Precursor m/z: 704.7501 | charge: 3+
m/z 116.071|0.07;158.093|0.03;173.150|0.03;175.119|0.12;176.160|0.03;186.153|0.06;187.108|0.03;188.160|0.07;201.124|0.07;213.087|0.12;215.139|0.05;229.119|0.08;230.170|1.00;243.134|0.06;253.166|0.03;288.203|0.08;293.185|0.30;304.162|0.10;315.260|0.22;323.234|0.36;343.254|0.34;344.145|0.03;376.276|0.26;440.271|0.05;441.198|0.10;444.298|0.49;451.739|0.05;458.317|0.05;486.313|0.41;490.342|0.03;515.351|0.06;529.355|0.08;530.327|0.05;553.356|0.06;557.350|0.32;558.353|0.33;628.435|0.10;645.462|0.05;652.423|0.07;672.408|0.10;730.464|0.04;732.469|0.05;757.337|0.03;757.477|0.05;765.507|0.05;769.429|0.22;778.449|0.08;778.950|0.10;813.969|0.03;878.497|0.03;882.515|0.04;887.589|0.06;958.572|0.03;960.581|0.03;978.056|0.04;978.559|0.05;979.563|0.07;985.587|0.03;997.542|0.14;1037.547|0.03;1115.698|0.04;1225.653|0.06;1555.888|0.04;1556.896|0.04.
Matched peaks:
y1 376.276
y3 645.462
y3^2+ 323.234
y5 887.589
y5^2+ 444.298
y7 1115.698
y7^2+ 558.353
y9^2+ 672.408
y11 1555.888
y11^2+ 778.449
y12^2+ 813.969
b1 343.254
b2 486.313
b3 557.350
b5 769.429
b6 882.515
b7 997.542
b9 1225.653
y2-NH3 515.351
y3-NH3 628.435
y4-NH3 757.477
y6-NH3 985.587
a1 315.260
a2 458.317
a3 529.355
int(DI-CO) 201.124
int(PD) 213.087
int(LE-CO) 215.139
int(DI) 229.119
int(LE) 243.134
int(DID) 344.145
int(PDID) 441.198
intact tag 230.170
y11^2+ isotope 778.950
y11 isotope 1556.896
Interpretation: [TMT6plex]-LE[Methyl]APDIDLDLELRK[TMT6plex] [0.90]
Calculated mass: 2111.2244 Da | Share of listed intensity explained: 76% | Backbone bonds with an ion: 9 of 13

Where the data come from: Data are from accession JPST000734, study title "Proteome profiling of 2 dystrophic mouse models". The sample under study is from Mus musculus. Conditions of this sample: strain: C57BL/6 background; material: tibialis anterior muscle; health: mixed: healthy and Duchenne muscular dystrophy models; time: 16 weeks of age; multiplexed genotypes: wild type, mdx, mdx52 (3 mice each); fraction: IEF fraction 35. enzyme=trypsin. Precursors were fragmented using HCD; instrument: Q Exactive.